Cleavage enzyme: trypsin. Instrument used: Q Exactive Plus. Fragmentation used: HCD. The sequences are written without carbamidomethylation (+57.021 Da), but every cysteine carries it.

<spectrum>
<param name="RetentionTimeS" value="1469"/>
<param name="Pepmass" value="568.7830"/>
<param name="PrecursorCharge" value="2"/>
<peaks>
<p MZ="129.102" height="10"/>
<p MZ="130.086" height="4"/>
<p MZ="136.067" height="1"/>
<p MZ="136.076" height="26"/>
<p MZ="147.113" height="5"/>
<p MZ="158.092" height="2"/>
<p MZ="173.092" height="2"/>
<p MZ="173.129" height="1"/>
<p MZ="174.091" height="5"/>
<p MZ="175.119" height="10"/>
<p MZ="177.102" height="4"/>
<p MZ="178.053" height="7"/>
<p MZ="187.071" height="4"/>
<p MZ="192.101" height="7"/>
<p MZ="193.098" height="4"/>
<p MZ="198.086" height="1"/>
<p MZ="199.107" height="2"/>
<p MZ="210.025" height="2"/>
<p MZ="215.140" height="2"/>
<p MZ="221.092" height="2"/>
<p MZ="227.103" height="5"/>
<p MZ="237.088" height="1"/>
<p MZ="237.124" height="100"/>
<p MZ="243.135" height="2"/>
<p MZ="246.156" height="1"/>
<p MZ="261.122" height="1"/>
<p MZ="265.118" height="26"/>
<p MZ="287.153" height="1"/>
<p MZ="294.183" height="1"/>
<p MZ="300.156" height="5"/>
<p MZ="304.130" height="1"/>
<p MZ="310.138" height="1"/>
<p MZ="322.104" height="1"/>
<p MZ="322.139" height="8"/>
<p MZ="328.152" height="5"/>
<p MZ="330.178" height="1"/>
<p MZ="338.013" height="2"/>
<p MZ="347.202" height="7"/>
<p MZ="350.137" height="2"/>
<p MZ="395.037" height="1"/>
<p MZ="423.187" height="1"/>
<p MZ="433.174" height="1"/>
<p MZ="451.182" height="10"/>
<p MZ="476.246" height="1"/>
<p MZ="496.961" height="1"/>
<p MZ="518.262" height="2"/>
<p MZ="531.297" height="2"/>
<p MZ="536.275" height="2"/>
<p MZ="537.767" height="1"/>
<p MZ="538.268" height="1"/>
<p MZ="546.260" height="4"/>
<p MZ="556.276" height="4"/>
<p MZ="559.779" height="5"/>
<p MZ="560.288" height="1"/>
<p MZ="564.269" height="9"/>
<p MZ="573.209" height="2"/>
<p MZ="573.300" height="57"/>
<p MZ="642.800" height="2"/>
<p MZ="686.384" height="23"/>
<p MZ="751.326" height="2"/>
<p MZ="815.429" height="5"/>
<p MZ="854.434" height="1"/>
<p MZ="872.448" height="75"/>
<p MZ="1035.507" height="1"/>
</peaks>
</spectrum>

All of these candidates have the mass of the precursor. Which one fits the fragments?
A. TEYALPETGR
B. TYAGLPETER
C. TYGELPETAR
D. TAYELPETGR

C
In terms of matched b and y ions, the counts are 3 for A, 5 for B, 15 for C and 4 for D.

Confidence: 0.99
Peak assignments:
136.076,Y immonium
158.092,y1-17
173.092,internal-TA
175.119,y1
187.071,internal-GE
193.098,internal-YG-28
199.107,internal-PE-28
215.140,internal-EL-28
221.092,internal-YG
227.103,internal-PE
237.124,a2
243.135,internal-EL
246.156,y2
265.118,b2
287.153,y5^2
300.156,internal-GEL
304.130,b3-18
310.138,internal-PET-18
322.139,b3
328.152,internal-PET
330.178,y3-17
347.202,y3
350.137,internal-YGE
423.187,a4
433.174,b4-18
451.182,b4
476.246,y4
518.262,y9^2
536.275,a5
546.260,b5-18
556.276,y5-17
559.779,precursor-18^2
564.269,b5
573.300,y5
686.384,y6
815.429,y7
854.434,y8-18
872.448,y8
1035.507,y9